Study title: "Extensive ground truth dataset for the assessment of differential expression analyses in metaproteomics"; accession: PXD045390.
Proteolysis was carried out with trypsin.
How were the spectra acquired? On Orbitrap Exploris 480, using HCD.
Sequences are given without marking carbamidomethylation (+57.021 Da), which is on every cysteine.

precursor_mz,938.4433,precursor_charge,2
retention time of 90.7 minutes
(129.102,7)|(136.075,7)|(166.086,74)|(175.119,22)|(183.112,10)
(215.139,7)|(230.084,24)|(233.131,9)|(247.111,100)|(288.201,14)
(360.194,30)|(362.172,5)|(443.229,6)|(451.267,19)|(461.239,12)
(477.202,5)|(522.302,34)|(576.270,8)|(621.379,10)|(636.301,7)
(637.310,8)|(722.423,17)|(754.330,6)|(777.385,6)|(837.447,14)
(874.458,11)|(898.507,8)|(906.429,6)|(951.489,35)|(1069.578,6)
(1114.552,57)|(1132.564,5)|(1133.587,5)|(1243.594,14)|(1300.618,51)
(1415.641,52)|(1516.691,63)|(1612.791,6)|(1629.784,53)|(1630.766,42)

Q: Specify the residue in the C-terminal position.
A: R (arginine).

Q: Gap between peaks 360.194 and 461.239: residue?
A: Spacing 101.045 -> threonine (T), residue mass 101.048.

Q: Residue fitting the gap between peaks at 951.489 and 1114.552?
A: Measured gap 163.063 versus residue mass 163.063: a match to tyrosine (Y).

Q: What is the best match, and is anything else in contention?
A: VM(ox)LTDGEYNDTVAYIR 0.99

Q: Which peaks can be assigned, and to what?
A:
136.075  immonium Y
175.119  y1
183.112  b2-CH4SO
215.139  int LT
247.111  b2
288.201  y2
360.194  b3
362.172  int M(ox)LT
443.229  b4-H2O
451.267  y3
461.239  b4
477.202  int M(ox)LTD
522.302  y4
576.270  b5
722.423  y6
837.447  y7
951.489  y8
1114.552  y9
1243.594  y10
1300.618  y11
1415.641  y12
1516.691  y13
1629.784  y14

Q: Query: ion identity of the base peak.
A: The signal at m/z 247.111 corresponds to b2, namely the first 2 residues (VM), charge 1+.

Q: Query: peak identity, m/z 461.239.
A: m/z 461.239 corresponds to b4, i.e. the first 4 residues (VMLT), charge 1+.